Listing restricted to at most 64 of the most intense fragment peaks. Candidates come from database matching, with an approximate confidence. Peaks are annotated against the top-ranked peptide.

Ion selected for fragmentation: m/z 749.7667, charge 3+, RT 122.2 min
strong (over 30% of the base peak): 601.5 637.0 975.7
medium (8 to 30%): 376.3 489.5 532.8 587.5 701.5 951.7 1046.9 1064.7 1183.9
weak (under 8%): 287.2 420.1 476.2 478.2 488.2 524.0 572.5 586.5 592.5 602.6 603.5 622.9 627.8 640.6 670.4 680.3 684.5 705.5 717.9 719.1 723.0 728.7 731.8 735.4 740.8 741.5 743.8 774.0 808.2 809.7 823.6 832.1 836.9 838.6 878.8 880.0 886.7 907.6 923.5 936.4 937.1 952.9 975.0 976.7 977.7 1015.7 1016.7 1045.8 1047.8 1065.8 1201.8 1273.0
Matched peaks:
* 376.3 = y1
* 489.5 = y2
* 878.8 = y5
* 975.7 = y6
* 1046.9 = y7
* 1183.9 = y8
* 705.5 = y10++
* 586.5 = b3
* 701.5 = b4
* 838.6 = b5
* 951.7 = b6
* 1064.7 = b7
* 532.8 = b7++
* 1201.8 = b8
* 601.5 = b8++
* 1273.0 = b9
* 637.0 = b9++
* 684.5 = b4-NH3
* 976.7 = y6 iso1
* 1047.8 = y7 iso1
* 1065.8 = b7 iso1
Candidate sequences:
  (+229.16)-LNEDHLLHAPEFIIK(+229.16) (99%)
Modified residues: a TMT 6/10/11-plex tag on the N-terminus and a TMT 6/10/11-plex tag on K15
Formula: C99[13C]8H169N23[15N]2O27
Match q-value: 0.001
Protein: Myomesin-1 (Myom1, Q62234)
Position in protein: 249-263
Taxon: Mus musculus
Neutral mass: 2246.278 Da
Residues whose order the peaks leave open: L1-E3, E11-I13

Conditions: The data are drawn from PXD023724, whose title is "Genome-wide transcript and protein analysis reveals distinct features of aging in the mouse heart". Taxon: Mus musculus. Proteins were digested with trypsin. Instrument: Orbitrap Fusion (fragmentation by CID). The fragment scans are low resolution (about ±0.5 m/z).